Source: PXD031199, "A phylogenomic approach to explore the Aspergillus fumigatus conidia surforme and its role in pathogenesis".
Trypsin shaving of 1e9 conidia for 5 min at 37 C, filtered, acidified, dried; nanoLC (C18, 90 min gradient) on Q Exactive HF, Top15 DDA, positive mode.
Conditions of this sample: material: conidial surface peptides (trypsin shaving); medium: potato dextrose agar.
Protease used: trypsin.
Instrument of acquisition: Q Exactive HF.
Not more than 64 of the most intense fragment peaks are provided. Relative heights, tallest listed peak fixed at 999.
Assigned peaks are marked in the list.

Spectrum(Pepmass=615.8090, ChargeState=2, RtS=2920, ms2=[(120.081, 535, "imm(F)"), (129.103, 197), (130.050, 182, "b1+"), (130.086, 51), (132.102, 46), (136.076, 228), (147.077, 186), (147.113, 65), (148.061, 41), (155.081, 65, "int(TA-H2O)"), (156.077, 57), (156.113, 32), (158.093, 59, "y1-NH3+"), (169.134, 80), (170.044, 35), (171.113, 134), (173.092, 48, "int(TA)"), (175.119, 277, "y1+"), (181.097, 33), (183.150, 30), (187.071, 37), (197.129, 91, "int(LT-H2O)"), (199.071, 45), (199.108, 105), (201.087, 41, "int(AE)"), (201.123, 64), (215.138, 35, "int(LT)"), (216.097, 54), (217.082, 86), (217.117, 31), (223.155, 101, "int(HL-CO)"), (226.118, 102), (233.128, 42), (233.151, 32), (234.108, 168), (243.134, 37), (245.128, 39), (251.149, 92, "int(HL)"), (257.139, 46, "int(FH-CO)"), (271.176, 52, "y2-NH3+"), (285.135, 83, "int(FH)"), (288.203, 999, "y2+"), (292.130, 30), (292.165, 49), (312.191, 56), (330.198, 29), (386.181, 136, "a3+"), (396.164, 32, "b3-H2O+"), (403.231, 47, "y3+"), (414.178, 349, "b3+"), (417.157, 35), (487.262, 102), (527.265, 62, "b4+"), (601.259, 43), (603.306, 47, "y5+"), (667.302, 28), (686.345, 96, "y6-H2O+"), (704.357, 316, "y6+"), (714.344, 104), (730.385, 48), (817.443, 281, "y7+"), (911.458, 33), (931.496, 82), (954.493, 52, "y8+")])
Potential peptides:
1) [Acetyl]-SFHLTAEDIR | near certain
PTMs: acetylation on the N-terminus | Formula: C54H83N15O18 | Bond coverage: 8 of 9 | Observed mass: 1229.603 Da | Order not fixed by the main ion series: A6-E7